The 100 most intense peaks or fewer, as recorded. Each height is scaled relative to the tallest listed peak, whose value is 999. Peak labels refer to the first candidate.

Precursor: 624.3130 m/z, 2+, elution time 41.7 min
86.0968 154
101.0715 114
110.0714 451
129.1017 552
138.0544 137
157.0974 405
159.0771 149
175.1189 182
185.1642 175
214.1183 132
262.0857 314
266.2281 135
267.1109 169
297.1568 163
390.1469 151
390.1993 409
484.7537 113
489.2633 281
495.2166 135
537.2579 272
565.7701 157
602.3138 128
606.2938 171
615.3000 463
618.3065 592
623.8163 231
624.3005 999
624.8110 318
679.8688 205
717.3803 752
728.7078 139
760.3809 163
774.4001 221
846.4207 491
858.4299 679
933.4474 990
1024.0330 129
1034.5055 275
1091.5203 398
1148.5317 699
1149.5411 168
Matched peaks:
  129.10 a2
  157.10 b2
  159.08 internal GT
  214.12 b3
  297.16 b4-H2O
  390.20 y3
  489.26 y4
  537.26 y10-H2O²⁺
  565.77 y11-H2O²⁺
  615.30 precursor-H2O²⁺
  618.31 y5
  717.38 y6
  846.42 y7
  858.43 b9
  933.45 y8
  1034.51 y9
  1091.52 y10
  1148.53 y11
  1149.54 y11 13C
Peptide call: VGGTSEVEVNEK
ID confidence: secure, 99%
Modified residues: none; Theoretical neutral mass: 1246.6041 Da; Precursor mass error: +5.9 ppm; Explained intensity: 62%; Backbone bonds with an ion: 9 of 11; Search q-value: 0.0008

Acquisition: Digest: trypsin. Acquired on Q Exactive HF with HCD.